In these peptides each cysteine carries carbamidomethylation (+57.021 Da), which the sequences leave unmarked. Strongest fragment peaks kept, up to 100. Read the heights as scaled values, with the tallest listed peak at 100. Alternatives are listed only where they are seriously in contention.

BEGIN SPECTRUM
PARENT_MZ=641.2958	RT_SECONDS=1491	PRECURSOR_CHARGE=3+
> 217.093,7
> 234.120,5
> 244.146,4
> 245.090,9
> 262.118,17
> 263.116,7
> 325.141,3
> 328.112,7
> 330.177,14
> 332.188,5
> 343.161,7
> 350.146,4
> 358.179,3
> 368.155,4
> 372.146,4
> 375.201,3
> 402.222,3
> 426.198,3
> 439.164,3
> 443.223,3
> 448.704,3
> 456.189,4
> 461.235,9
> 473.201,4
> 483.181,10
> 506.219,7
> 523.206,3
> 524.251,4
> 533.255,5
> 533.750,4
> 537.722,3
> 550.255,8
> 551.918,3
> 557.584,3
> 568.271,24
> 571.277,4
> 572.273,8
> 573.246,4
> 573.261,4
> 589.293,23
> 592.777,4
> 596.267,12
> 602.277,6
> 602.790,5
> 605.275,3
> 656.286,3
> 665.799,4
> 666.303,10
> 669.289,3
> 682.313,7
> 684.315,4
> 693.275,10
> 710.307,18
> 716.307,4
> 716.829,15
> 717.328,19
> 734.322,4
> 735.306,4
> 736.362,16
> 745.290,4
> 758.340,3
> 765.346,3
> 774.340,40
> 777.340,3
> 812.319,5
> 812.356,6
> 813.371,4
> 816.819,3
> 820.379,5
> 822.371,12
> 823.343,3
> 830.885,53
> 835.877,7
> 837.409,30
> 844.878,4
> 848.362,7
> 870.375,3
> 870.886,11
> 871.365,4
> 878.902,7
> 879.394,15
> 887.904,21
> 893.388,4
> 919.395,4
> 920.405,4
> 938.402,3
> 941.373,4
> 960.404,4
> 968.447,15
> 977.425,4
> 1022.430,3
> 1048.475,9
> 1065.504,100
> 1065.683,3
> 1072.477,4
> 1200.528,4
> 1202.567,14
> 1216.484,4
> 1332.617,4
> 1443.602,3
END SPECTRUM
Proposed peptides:
  FNLDTEHPMTFQENAK [99%]
Modified residues: none
Molecular formula: C84H124N22O28S
Mass error: -1.1 ppm
Intensity explained: 59%
Bonds covered: 13 of 15
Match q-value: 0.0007
Peptide ends: one end was not made by the enzyme
Stretches of unproven order: N14-K16
Peak assignments: {"y3 +NAK": 332.19, "y4 +E": 461.24, "y5 +Q": 589.29, "y6 +F": 736.36, "y7 +T": 837.41, "y8 +M": 968.45, "y9 +P": 1065.50, "y9²⁺": 533.26, "y10 +H": 1202.57, "y11²⁺ +E": 666.30, "y12²⁺ +T": 716.83, "y13²⁺ +D": 774.34, "y14²⁺ +L": 830.89, "y15²⁺ +N": 887.90, "b2 +FN": 262.12, "b3 +L": 375.20, "y4-H2O": 443.22, "y5-H2O": 571.28, "y5-NH3": 572.27, "y7-NH3": 820.38, "y9-NH3": 1048.48, "y9-H2O²⁺": 524.25, "y10-H2O²⁺": 592.78, "y14-NH3²⁺": 822.37, "y15-H2O²⁺": 878.90, "b2-NH3": 245.09, "b3-NH3": 358.18, "b4-NH3": 473.20, "b5-H2O": 573.26, "a2": 234.12, "int(NLD)": 343.16, "int(TEH-H2O)": 350.15, "int(TEH)": 368.16, "int(DTEH)": 483.18, "int(PMTFQ)": 605.28, "y12²⁺ M+1": 717.33}

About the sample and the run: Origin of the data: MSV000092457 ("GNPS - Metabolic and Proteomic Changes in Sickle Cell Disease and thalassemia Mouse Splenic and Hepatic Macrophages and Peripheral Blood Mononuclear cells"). Organism of origin: Mus musculus. Sample details: material: spleen macrophages; health: beta-thalassemia; genotype: Hbbth3/+ (heterozygous beta1/beta2 globin deletion). The enzyme used for digestion was trypsin. Instrument = timsTOF Pro 2.